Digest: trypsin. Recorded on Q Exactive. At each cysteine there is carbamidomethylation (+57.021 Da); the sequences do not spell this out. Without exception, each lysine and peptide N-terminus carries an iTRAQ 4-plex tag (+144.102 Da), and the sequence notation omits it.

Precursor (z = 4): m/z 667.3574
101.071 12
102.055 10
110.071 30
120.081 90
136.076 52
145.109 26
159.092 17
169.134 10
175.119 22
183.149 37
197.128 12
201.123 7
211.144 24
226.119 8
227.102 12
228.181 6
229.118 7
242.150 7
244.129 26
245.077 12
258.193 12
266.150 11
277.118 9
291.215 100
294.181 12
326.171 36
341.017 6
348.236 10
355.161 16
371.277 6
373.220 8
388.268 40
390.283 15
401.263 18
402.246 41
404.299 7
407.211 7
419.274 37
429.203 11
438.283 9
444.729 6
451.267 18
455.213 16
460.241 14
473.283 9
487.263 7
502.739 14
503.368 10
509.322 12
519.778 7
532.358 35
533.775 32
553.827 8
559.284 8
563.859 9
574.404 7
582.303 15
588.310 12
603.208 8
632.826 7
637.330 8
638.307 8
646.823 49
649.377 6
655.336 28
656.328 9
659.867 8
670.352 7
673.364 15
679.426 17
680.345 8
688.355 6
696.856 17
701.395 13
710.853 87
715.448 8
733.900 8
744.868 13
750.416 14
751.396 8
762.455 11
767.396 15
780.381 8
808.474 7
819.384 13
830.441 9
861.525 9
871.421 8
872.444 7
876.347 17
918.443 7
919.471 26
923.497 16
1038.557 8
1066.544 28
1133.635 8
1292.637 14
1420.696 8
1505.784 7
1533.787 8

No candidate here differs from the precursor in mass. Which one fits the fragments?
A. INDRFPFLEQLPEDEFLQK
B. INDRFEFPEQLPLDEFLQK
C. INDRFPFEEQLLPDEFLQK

Pick B, INDRFEFPEQLPLDEFLQK.

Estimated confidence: high, 99%
Fragment matches: immonium Q at 101.071, immonium E at 102.055, immonium F at 120.081, tag ion at 145.109, int(LP-CO) at 183.149, int(LD-CO) at 201.123, int(LP) at 211.144, int(PE) at 227.102, int(LD) at 229.118, int(QL) at 242.150, int(DE) at 245.077, b1+ at 258.193, int(FE) at 277.118, y1+ at 291.215, int(PLD) at 326.171, int(PEQ) at 355.161, y2-H2O+ at 401.263, y2-NH3+ at 402.246, y2+ at 419.274, int(PLDE) at 455.213, b6++ at 460.241, b3+ at 487.263, y3+ at 532.358, b7++ at 533.775, b8++ at 582.303, b9-NH3++ at 638.307, b9++ at 646.823, y4+ at 679.426, b10++ at 710.853, b11++ at 767.396, y5+ at 808.474, b6+ at 919.471, y6+ at 923.497, b7+ at 1066.544, y8+ at 1133.635, b9+ at 1292.637, b10+ at 1420.696, a11+ at 1505.784, b11+ at 1533.787